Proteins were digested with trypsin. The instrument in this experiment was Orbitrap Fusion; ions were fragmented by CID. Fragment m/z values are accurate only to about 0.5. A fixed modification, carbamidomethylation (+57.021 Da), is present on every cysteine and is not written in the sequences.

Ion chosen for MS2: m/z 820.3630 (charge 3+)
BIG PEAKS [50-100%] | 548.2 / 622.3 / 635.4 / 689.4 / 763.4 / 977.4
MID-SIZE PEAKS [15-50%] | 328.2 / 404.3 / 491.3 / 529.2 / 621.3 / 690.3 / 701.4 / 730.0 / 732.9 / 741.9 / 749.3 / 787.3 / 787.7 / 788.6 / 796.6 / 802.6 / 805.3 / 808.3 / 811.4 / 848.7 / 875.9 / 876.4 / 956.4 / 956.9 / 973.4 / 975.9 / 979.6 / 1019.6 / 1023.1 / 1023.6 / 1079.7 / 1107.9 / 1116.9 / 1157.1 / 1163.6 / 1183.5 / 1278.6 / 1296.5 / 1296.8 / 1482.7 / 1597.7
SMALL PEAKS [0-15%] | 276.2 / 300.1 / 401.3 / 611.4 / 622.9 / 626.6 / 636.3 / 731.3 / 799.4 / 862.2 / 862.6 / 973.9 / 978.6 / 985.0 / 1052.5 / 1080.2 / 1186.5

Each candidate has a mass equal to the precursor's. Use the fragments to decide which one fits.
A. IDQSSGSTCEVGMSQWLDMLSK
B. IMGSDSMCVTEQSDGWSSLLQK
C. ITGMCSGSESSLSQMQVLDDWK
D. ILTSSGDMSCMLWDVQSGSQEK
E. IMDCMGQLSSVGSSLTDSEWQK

Answer: D

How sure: very strong
Annotation: 276.2 (y2); 404.3 (y3); 491.3 (y4); 548.2 (y5); 635.4 (y6); 763.4 (y7); 862.6 (y8); 977.4 (y9); 1163.6 (y10); 979.6 (y17^2+); 1023.1 (y18^2+); 1116.9 (y20^2+); 328.2 (b3); 805.3 (b8); 1052.5 (b10); 1183.5 (b11); 1296.5 (b12); 1482.7 (b13); 741.9 (b13^2+); 1597.7 (b14); 799.4 (b14^2+); 956.4 (b17^2+); 985.0 (b18^2+); 1157.1 (b21^2+); 1278.6 (b12-18); 732.9 (b13-18^2+); 975.9 (b18-18^2+); 1019.6 (b19-18^2+); 636.3 (y6 iso1); 978.6 (y9 iso1)